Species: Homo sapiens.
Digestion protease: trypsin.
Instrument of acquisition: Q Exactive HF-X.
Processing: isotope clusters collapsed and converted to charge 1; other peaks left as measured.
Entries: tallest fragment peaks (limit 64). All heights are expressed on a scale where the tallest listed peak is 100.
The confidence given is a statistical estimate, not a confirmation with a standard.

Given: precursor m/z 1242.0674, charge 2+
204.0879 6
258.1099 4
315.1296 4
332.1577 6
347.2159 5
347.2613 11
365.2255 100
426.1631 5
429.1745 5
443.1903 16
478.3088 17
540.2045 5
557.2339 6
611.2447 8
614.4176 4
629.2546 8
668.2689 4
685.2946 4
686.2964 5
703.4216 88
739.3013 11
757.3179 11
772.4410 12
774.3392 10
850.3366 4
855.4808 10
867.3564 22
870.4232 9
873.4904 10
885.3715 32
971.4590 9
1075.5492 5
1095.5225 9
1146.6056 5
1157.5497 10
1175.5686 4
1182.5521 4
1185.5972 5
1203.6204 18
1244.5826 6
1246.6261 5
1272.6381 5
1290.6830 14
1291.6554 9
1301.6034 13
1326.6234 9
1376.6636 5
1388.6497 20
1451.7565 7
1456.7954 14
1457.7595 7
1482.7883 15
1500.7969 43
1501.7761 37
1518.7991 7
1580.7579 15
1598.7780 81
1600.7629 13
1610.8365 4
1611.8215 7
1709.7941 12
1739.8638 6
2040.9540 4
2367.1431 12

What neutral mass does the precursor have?
Neutral mass: 2482.120 Da; formula: (m/z − 1.00728) × 2.

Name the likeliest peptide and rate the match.
AEGGQGEQQPLSGSWTS[+79.9663]PQLPSR[+6.0201]
Est. probability: 99%

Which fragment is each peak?
258.1099,b3
315.1296,b4
347.2159,y3-H2O
365.2255,y3
426.1631,b5-NH3
443.1903,b5
478.3088,y4
611.2447,b7-H2O
629.2546,b7
703.4216,y6
739.3013,b8-H2O
757.3179,b8
772.4410,y7-H3PO4
867.3564,b9-H2O
870.4232,y7
873.4904,y8-H3PO4
885.3715,b9
971.4590,y8
1095.5225,b11
1146.6056,y10-H3PO4
1157.5497,y9
1182.5521,b12
1203.6204,y11-H3PO4
1244.5826,y10
1301.6034,y11
1388.6497,y12
1500.7969,y14-H3PO4
1580.7579,y14-H2O
1598.7780,y14
1709.7941,y15-NH3
2040.9540,y18